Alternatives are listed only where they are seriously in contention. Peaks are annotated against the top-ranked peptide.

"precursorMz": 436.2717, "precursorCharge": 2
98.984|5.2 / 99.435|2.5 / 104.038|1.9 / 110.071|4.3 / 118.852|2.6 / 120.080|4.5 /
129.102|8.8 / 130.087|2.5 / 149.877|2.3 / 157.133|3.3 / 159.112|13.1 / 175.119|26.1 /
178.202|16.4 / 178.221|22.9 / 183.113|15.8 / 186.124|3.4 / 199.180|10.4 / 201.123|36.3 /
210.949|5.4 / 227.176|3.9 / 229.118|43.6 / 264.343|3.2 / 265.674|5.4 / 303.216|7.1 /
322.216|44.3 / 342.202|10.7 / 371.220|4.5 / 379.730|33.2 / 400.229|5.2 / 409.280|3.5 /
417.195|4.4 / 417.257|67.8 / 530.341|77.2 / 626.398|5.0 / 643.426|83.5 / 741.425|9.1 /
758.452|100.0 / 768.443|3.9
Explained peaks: 175.119 (y1+ +R); 303.216 (y2+ +K); 417.257 (y3+ +N); 530.341 (y4+ +I); 265.674 (y4++); 643.426 (y5+ +L); 322.216 (y5++); 758.452 (y6+ +D); 379.730 (y6++); 229.118 (b2+ +LD); 342.202 (b3+ +L); 400.229 (y3-NH3+); 626.398 (y5-NH3+); 741.425 (y6-NH3+); 371.220 (y6-NH3++); 201.123 (a2+); 199.180 (int(LI-CO)); 227.176 (int(LI))
Possible identities: {"LDLINKR": "99%"}
Formula: C38H70N12O11 | Calculated monoisotopic mass: 870.5287 Da | Error: +0.2 ppm | Bond coverage: 6 of 6 | Neutral mass: 870.529 Da | Residues the ladder does not order: none

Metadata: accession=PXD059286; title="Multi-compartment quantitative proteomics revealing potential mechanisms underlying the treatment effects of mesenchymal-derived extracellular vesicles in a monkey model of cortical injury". Derived from Macaca mulatta. Conditions of this sample: material: depleted plasma; health: cortical injury of primary motor cortex; time: 14 days after injury (before second infusion). The proteins were cleaved with trypsin. Acquired on Orbitrap Fusion Lumos with HCD.